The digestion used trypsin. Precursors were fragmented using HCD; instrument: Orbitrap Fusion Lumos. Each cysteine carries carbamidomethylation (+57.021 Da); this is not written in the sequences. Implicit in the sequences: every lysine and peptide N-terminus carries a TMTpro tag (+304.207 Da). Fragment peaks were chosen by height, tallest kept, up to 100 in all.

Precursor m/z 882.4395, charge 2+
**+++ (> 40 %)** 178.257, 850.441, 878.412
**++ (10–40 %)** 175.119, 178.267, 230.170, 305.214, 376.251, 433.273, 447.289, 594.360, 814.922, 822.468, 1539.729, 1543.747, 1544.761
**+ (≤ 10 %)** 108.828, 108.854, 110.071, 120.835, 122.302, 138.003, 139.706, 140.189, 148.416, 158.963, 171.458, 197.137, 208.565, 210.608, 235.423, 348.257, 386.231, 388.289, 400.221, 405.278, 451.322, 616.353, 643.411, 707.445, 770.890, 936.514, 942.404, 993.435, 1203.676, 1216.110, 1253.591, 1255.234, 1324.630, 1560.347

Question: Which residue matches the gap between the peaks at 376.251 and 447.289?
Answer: That is a gap of 71.038, so it matches alanine (A) (residue mass 71.037).

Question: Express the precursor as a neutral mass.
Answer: Neutral mass: 1762.864 Da; formula: (m/z − 1.00728) × 2.

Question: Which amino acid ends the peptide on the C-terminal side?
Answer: R = arginine.

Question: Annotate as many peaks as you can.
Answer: {"175.119": "y1", "305.214": "tag ion", "348.257": "a1", "376.251": "b1", "447.289": "b2", "594.360": "b3", "707.445": "b4", "822.468": "b5", "850.441": "precursor-64(2+)", "878.412": "y7-64", "936.514": "b6", "942.404": "y7", "993.435": "y8-64", "1253.591": "y10-64", "1324.630": "y11-64"}

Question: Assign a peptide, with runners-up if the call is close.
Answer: AAFIDNM(+15.99)NQYTR [secure]

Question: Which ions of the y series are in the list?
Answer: y1 and y7.

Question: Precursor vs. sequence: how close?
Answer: A theoretical m/z of 882.4389 puts the error at +0.6 ppm.